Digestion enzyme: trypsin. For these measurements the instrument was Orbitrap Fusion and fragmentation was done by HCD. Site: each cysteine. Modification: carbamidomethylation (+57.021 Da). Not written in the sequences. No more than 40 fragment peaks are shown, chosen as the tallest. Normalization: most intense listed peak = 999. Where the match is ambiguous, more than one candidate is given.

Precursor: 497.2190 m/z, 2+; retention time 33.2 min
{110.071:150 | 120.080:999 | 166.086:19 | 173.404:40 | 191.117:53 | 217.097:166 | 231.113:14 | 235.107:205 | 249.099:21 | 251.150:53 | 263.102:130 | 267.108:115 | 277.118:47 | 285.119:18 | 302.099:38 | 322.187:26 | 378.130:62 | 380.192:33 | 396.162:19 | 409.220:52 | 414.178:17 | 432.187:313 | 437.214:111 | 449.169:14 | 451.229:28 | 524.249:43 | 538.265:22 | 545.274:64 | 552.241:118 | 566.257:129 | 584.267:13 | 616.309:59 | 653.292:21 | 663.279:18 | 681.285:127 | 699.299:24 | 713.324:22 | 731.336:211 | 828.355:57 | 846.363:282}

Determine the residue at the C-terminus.
Phenylalanine, written F.

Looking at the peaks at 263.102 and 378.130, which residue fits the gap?
A difference of 115.028 is observed; it matches aspartate (D), residue mass 115.027.

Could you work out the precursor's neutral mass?
992.423 Da, i.e. (m/z − 1.00728) × 2.

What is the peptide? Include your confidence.
FDDALHEF
Match probability: 0.99

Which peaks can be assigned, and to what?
{"166.086": "y1", "432.187": "y3", "545.274": "y4", "616.309": "y5", "731.336": "y6", "846.363": "y7", "263.102": "b2", "378.130": "b3", "449.169": "b4", "828.355": "b7", "277.118": "y2-H2O", "414.178": "y3-H2O", "713.324": "y6-H2O", "235.107": "a2", "249.099": "internal-HE-H2O", "251.150": "internal-LH", "267.108": "internal-HE", "302.099": "internal-DDA", "322.187": "internal-ALH", "380.192": "internal-LHE", "437.214": "internal-DALH", "451.229": "internal-ALHE", "110.071": "H immonium", "120.080": "F immonium"}

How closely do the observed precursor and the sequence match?
The computed m/z is 497.2193; the error is therefore -0.5 ppm.

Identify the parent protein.
DNA-directed RNA polymerase subunit alpha (rpoA, A0A0D8FWV2), residues 57 to 64.

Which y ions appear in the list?
y1, y3, y4, y5, y6 and y7.

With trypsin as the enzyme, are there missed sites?
Count: 0.